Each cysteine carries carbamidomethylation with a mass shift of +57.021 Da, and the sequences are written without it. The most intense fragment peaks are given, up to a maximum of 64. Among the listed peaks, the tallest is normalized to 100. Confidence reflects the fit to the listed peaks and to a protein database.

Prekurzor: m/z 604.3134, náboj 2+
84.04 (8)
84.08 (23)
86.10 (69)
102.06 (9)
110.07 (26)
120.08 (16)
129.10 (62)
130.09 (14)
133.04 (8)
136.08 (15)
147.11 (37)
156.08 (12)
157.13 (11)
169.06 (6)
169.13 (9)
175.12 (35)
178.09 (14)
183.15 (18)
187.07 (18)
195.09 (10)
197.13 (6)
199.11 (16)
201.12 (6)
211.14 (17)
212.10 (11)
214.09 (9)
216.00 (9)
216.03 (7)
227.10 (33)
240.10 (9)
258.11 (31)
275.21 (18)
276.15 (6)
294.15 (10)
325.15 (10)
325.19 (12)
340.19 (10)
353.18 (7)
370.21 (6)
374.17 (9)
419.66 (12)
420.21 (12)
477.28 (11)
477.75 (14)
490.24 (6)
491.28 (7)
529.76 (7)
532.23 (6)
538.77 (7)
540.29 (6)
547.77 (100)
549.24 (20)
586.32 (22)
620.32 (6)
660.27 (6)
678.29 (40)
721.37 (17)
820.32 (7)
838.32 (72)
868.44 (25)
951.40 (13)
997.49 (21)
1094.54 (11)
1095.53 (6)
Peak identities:
mz,ion
147.11,y1 +K
275.21,y2 +K
491.28,y4 +SE
620.32,y5 +E
721.37,y6 +T
868.44,y7 +F
997.49,y8 +E
1094.54,y9 +P
547.77,y9++
211.14,b2 +LP
340.19,b3 +E
129.10,y1-H2O
130.09,y1-NH3
490.24,y8-H2O++
538.77,y9-H2O++
183.15,a2
374.17,PEF internal
84.04,Imm-E-H2O
84.08,Imm-K-NH3
86.10,Imm-L/I
102.06,Imm-E
120.08,Imm-F
Candidate: LPEFTESEKK (confident, 99%)
Mods: none
Chemical formula: C54H86N12O19
Monoisotopic mass: 1206.6132 Da
Explained intensity: 46%
Protein: Lactase/phlorizin hydrolase (Lct, F8VPT3)
Species: Mus musculus
Residues the ladder does not order: S7-E8
Another precursor seems to contribute: EGALCEENMR, 2+, precursor 604.76. Ions: y1 175.12, b2 187.07, b3 258.11, y4 549.24, y5 678.29, y6 838.32, y7 951.40

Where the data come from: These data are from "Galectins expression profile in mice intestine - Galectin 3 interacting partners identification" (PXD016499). Sample organism: Mus musculus. Sample details: strain: C57BL/6; material: jejunum enterocytes. Digested with trypsin. These are HCD spectra.